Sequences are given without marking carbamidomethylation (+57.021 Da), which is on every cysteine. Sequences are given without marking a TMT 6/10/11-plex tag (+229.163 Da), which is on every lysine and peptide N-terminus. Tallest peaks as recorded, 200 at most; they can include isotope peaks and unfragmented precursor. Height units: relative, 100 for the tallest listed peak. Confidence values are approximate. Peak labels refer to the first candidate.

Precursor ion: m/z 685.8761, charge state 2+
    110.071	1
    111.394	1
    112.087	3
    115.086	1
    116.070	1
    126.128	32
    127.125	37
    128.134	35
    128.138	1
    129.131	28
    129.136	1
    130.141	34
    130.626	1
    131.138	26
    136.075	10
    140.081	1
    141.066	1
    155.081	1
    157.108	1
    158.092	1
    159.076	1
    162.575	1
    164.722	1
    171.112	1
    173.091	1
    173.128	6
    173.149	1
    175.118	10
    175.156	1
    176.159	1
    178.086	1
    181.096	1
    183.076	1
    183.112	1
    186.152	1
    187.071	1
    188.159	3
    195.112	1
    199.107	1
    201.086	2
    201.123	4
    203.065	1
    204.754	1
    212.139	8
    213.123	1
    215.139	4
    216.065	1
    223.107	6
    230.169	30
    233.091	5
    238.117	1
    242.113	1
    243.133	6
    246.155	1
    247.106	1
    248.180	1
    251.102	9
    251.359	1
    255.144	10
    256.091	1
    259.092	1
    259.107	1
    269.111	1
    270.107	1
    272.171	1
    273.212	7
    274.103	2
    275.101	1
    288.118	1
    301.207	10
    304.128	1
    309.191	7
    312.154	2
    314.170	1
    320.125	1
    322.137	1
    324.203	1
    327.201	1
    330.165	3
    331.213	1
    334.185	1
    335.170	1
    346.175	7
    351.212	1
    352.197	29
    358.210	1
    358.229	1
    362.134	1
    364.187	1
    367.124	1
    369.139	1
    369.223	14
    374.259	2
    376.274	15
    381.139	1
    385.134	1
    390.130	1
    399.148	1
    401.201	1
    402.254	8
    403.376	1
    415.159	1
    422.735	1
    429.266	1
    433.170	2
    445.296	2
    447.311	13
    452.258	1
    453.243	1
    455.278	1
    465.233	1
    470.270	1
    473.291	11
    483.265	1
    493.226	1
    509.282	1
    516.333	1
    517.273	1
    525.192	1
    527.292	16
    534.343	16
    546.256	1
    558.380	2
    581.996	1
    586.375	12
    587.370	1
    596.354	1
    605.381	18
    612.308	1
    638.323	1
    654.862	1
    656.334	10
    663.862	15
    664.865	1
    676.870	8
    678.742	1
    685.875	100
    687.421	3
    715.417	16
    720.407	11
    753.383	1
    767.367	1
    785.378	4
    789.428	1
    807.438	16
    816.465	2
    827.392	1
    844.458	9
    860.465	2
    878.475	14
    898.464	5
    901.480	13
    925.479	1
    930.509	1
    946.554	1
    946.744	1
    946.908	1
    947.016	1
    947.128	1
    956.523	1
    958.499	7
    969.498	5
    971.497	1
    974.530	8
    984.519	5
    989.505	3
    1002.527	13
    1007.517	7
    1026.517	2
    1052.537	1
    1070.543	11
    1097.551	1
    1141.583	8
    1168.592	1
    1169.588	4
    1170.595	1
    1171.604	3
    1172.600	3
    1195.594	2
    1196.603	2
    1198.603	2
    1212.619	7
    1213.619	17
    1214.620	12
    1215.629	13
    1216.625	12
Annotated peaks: 175.118 (y(1) +R), 272.171 (y(2) +P), 369.223 (y(3) +P), 470.270 (y(4) +T), 527.292 (y(5) +G), 656.334 (y(6) +E), 785.378 (y(7) +E), 898.464 (y(8) +L), 969.498 (y(9) +A), 1070.543 (y(10) +T), 301.207 (b(1) +A), 402.254 (b(2) +T), 473.291 (b(3) +A), 586.375 (b(4) +L), 715.417 (b(5) +E), 844.458 (b(6) +E), 901.480 (b(7) +G), 1002.527 (b(8) +T), 157.108 (y(1)-H2O), 158.092 (y(1)-NH3), 255.144 (y(2)-NH3), 351.212 (y(3)-H2O), 352.197 (y(3)-NH3), 452.258 (y(4)-H2O), 453.243 (y(4)-NH3), 509.282 (y(5)-H2O), 638.323 (y(6)-H2O), 767.367 (y(7)-H2O), 1052.537 (y(10)-H2O), 455.278 (b(3)-H2O), 984.519 (b(8)-H2O), 273.212 (a(1)), 374.259 (a(2)), 445.296 (a(3)), 558.380 (a(4)), 687.421 (a(5)), 816.465 (a(6)), 974.530 (a(8)), 676.870 (parent-H2O^2+), 685.875 (parent^2+), 141.066 (GT-H2O internal), 155.081 (TA-H2O internal), 159.076 (GT internal), 171.112 (TP-CO internal), 173.091 (TA internal), 181.096 (TP-H2O internal), 187.071 (EG internal), 195.112 (PP internal), 199.107 (TP internal), 215.139 (LE-CO internal), 243.133 (LE internal), 259.092 (EE internal), 270.107 (EGT-H2O internal), 288.118 (EGT internal), 314.170 (ALE internal), 112.087 (immonium R-NH3), 230.169 (cleaved tag), 126.128 (tag reporter), 127.125 (tag reporter), 128.134 (tag reporter), 128.138 (tag reporter), 129.131 (tag reporter), 129.136 (tag reporter), 130.141 (tag reporter), 131.138 (tag reporter)
Possible sequences:
#1 ATALEEGTPPR: 0.99
Modified residues: only the fixed ones
Chemical formula: C56[13C]4H100N15[15N]O20
Calculated monoisotopic mass: 1369.7404 Da
Bonds covered: 10 of 10
Protein match: Uncharacterized protein (CHLRE_10g430700v5, A0A2K3D9U8)
Order taken from the database: none

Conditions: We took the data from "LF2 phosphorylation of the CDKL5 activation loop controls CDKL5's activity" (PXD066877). Source species: Chlamydomonas reinhardtii. Sample conditions: method: TMT 6-plex, Q Exactive Plus. Digestion enzyme: trypsin. MS2 fragmentation method: HCD.